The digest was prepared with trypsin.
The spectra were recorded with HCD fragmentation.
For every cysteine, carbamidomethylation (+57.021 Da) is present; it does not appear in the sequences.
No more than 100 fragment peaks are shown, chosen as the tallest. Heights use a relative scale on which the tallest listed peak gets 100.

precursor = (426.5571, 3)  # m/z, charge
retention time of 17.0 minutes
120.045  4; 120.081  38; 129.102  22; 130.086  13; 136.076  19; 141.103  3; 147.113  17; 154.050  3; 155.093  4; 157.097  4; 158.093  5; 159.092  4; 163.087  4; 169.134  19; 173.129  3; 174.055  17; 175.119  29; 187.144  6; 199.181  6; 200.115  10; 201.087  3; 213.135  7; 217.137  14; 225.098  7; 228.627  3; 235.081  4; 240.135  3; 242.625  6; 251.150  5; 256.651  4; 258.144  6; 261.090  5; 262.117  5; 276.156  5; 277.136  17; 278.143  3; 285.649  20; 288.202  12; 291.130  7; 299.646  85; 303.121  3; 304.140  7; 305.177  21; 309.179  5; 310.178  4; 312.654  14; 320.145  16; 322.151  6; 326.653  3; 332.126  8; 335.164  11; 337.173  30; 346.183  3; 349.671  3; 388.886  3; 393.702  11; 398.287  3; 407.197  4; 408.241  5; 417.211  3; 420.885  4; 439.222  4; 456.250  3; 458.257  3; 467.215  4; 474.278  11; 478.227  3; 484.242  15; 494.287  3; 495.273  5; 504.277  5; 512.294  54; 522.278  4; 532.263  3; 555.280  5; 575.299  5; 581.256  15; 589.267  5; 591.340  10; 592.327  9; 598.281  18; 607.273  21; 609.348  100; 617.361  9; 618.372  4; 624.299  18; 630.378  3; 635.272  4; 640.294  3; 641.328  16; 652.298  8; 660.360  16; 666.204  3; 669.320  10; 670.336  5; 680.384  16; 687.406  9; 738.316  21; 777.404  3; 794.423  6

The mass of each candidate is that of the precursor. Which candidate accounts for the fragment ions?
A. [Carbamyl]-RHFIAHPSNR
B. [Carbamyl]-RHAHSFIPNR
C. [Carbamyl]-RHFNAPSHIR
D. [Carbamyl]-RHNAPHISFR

C = [Carbamyl]-RHFNAPSHIR. b and y ions with a match: 6 for A, 3 for B, 17 for C and 3 for D.

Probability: 0.90
Fragment ions: 175.119 y1, 288.202 y2, 213.135 y3++, 512.294 y4, 256.651 y4++, 609.348 y5, 305.177 y5++, 680.384 y6, 794.423 y7, 200.115 b1, 337.173 b2, 484.242 b3, 242.625 b3++, 598.281 b4, 299.646 b4++, 669.320 b5, 335.164 b5++, 158.093 y1-NH3, 494.287 y4-H2O, 495.273 y4-NH3, 591.340 y5-H2O, 592.327 y5-NH3, 777.404 y7-NH3, 320.145 b2-NH3, 467.215 b3-NH3, 581.256 b4-NH3, 291.130 b4-NH3++, 652.298 b5-NH3, 326.653 b5-NH3++, 309.179 a2, 456.250 a3, 641.328 a5, 420.885 precursor-NH3+++, 225.098 int(SH), 251.150 int(HI), 262.117 int(FN), 304.140 int(PSH-H2O), 322.151 int(PSH), 120.081 Imm-F